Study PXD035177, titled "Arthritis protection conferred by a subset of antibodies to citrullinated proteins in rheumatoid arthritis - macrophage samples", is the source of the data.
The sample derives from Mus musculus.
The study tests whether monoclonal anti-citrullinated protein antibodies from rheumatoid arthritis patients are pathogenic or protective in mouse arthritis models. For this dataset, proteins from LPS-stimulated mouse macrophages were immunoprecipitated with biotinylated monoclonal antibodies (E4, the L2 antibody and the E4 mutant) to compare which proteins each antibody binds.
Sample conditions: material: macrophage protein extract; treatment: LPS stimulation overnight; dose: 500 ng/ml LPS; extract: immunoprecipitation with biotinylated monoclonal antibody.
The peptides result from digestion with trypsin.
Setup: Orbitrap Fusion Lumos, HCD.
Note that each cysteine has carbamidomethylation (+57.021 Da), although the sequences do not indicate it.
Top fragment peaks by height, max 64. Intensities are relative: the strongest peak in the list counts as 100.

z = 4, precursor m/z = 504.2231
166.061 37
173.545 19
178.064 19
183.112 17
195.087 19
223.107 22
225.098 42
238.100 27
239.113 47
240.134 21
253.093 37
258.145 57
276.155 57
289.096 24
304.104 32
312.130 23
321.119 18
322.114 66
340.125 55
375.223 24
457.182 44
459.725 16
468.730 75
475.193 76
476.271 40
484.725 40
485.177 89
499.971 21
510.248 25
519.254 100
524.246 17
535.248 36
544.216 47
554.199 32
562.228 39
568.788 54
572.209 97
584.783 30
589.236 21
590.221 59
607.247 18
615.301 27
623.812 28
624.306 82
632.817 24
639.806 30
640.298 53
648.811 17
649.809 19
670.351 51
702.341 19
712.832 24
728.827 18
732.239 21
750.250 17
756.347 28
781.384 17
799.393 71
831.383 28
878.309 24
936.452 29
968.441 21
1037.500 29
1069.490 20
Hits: {"HS[Formyl]SYSCQVTHEGHTVEK": "30%", "HSS[Formyl]YSCQVTHEGHTVEK": "25%", "[Formyl]-HSSYSCQVTHEGHTVEK": "20%", "HSSYS[Formyl]CQVTHEGHTVEK": "10%"}
Measured neutral mass: 2012.863 Da
Peak labels, assuming the first:
| m/z | ion |
|---|---|
| 276.155 | y2 |
| 375.223 | y3 |
| 476.271 | y4 |
| 670.351 | y6 |
| 799.393 | y7 |
| 936.452 | y8 |
| 468.730 | y8^2 |
| 1037.500 | y9 |
| 519.254 | y9^2 |
| 568.788 | y10^2 |
| 632.817 | y11^2 |
| 712.832 | y12^2 |
| 756.347 | y13^2 |
| 253.093 | b2 |
| 340.125 | b3 |
| 590.221 | b5 |
| 750.250 | b6 |
| 878.309 | b7 |
| 258.145 | y2-H2O |
| 781.384 | y7-H2O |
| 459.725 | y8-H2O^2 |
| 510.248 | y9-H2O^2 |
| 623.812 | y11-H2O^2 |
| 624.306 | y11-NH3^2 |
| 322.114 | b3-H2O |
| 485.177 | b4-H2O |
| 572.209 | b5-H2O |
| 732.239 | b6-H2O |
| 225.098 | a2 |
| 312.130 | a3 |
| 562.228 | a5 |
| 499.971 | precursor-NH3^4 |
| 195.087 | internal GH |
| 239.113 | internal TH |
| 289.096 | internal CQ |
| 475.193 | internal SCQV |